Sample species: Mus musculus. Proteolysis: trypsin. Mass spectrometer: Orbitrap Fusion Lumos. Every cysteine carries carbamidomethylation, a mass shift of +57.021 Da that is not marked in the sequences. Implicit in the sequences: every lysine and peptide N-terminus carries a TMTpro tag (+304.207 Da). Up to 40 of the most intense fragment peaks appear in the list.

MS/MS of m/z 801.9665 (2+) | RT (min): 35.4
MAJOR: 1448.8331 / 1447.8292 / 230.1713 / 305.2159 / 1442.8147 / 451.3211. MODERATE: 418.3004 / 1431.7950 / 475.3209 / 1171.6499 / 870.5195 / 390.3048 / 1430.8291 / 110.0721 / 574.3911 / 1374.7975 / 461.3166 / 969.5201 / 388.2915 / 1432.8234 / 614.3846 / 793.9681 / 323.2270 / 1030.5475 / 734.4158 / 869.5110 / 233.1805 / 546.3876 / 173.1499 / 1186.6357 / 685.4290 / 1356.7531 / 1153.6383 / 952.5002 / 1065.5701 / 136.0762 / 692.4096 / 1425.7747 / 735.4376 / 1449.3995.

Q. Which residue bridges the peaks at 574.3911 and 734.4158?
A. The two peaks differ by 160.0247; this matches cysteine (C) with carbamidomethylation, residue mass 160.0306.

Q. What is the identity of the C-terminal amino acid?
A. Lysine (K)

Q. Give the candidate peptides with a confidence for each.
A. IGVCPSAYK
Match probability: 99%

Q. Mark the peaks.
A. 136.08 is Y immonium; 305.22 is intact tag; 390.30 is a1; 418.30 is b1; 451.32 is y1; 475.32 is b2; 574.39 is b3; 614.38 is y2; 685.43 is y3; 734.42 is b4; 869.51 is y5